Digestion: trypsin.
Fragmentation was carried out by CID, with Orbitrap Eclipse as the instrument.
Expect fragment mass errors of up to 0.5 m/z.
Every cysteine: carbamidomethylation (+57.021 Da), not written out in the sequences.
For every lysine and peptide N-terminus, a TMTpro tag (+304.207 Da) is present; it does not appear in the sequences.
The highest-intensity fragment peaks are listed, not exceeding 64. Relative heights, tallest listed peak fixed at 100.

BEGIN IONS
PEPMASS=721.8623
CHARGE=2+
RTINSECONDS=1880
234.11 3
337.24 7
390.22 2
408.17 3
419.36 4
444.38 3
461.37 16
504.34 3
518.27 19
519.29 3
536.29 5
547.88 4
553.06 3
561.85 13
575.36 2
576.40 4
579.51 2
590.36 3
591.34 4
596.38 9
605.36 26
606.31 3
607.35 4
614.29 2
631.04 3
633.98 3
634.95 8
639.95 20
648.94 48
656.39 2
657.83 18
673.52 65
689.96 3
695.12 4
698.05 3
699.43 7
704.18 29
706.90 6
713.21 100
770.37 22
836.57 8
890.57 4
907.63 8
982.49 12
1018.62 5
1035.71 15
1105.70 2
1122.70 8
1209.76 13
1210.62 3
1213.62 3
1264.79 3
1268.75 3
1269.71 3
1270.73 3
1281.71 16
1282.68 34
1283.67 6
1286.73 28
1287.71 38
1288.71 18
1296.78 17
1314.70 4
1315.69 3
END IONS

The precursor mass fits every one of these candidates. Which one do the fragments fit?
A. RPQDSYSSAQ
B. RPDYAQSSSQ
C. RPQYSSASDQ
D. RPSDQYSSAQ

Which one? B, RPDYAQSSSQ. b and y ions matched: 5 for A, 18 for B, 6 for C and 5 for D.

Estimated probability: 0.99
Assignments:
- precursor-H2O++, 713.21
- b3, 673.52
- b9++, 648.94
- b8++, 605.36
- y7, 770.37
- b9-H2O++, 639.95
- y5-H2O or b6++, 518.27
- b9, 1296.78
- b1, 461.37
- b6, 1035.71
- b7++, 561.85
- b8, 1209.76
- y9, 982.49
- b7, 1122.70
- b5, 907.63
- b4, 836.57
- y5, 536.29
- b6-NH3, 1018.62
- y6, 607.35
- b5-NH3, 890.57
- a9, 1268.75
- b8 iso1, 1210.62
- y2, 234.11
- y4, 408.17
- y6-NH3, 590.36
- b3-NH3, 656.39
- b7-NH3, 1105.70
- y4-H2O, 390.22